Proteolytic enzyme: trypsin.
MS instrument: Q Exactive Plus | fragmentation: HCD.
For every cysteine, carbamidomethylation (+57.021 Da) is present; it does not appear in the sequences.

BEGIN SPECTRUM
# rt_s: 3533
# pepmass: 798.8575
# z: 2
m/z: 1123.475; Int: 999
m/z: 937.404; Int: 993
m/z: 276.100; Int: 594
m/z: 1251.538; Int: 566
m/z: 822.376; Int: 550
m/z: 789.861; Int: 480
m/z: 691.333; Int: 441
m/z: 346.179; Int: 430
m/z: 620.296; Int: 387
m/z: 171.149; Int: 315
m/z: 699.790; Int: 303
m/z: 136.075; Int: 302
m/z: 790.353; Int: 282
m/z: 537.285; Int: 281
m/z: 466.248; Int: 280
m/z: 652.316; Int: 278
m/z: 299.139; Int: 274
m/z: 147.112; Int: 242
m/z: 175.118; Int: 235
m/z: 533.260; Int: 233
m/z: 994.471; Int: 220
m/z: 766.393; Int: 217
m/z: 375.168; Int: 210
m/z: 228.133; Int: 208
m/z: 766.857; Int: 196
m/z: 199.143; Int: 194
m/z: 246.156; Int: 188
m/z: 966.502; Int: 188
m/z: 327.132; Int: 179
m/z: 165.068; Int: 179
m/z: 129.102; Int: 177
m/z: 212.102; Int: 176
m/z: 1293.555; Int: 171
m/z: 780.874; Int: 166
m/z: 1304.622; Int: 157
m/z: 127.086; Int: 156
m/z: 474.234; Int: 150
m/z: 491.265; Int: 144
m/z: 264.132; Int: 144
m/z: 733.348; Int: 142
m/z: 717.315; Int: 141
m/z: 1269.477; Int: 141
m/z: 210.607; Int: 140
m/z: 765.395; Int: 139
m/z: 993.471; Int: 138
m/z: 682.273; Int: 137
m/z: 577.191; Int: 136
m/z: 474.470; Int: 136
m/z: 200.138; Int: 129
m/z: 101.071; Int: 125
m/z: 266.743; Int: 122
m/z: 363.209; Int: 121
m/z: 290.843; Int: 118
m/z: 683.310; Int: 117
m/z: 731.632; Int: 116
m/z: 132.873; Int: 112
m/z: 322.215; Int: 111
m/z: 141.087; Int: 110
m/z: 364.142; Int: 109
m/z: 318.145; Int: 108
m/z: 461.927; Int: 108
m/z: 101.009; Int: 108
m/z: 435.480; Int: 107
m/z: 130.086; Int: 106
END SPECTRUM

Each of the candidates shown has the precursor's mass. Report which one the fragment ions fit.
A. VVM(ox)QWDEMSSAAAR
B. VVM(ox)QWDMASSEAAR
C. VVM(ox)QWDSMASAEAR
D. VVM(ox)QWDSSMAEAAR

The answer is VVM(ox)QWDMASSEAAR, option B. Matched b and y ions per candidate: 10 for A, 13 for B, 11 for C and 10 for D.

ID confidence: firm, 99%
Interpreted peaks: immonium Q = 101.071, a2 = 171.149, y1 = 175.118, b2 = 199.143, y2 = 246.156, internal M(ox)Q = 276.100, b3 = 346.179, internal VM(ox)Q = 375.168, b4 = 474.234, y5 = 533.260, y6 = 620.296, y7 = 691.333, y12++ = 699.790, prec-CH4SO++ = 766.857, prec-H2O++ = 789.861, prec-NH3++ = 790.353, y8 = 822.376, y9 = 937.404, y10 = 1123.475, y11 = 1251.538